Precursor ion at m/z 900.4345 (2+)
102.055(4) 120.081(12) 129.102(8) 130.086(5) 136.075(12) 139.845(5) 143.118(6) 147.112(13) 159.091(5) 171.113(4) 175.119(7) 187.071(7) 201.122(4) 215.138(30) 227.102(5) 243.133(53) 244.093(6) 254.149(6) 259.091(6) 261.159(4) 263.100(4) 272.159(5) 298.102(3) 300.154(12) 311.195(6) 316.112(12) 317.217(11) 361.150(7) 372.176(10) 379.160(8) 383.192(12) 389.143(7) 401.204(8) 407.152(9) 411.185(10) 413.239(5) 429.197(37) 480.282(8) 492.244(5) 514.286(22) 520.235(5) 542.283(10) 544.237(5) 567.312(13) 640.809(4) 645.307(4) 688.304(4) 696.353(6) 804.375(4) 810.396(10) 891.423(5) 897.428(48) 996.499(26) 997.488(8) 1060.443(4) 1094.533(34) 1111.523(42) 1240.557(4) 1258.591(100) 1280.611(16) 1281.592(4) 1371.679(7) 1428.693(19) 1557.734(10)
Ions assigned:
  147.112 y1 +K
  317.217 y3 +GI
  480.282 y4 +Y
  567.312 y5 +S
  696.353 y6 +E
  810.396 y7 +N
  897.428 y8 +S
  996.499 y9 +V
  1111.523 y10 +D
  1258.591 y11 +F
  1371.679 y12 +I
  1428.693 y13 +G
  1557.734 y14 +E
  243.133 b2 +IE
  372.176 b3 +E
  429.197 b4 +G
  542.283 b5 +I
  804.375 b7 +FD
  129.102 y1-H2O
  130.086 y1-NH3
  411.185 b4-H2O
  215.138 a2
  401.204 a4
  514.286 a5
  891.423 parent-H2O^2
  143.118 int(GI-CO)
  171.113 int(GI)
  187.071 int(EG)
  244.093 int(NE)
  259.091 int(EE)
  261.159 int(IF)
  263.100 int(FD)
  298.102 int(EEG-H2O)
  300.154 int(EGI)
  316.112 int(EEG)
  102.055 immonium E
  120.081 immonium F
  136.075 immonium Y
Peptide candidates:
1. IEEGIFDVSNESYGIK, almost certain
Mods: none; Molecular formula: C80H122N18O29; Mass error: -4.5 ppm; Explained intensity: 77%; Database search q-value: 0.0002; Observed mass: 1798.854 Da; Residues the ladder does not order: I1-E2, G14-I15

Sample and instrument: This sample is of Marchantia polymorpha origin. Enzyme: trypsin. Precursors were fragmented using HCD; instrument: Q Exactive Plus.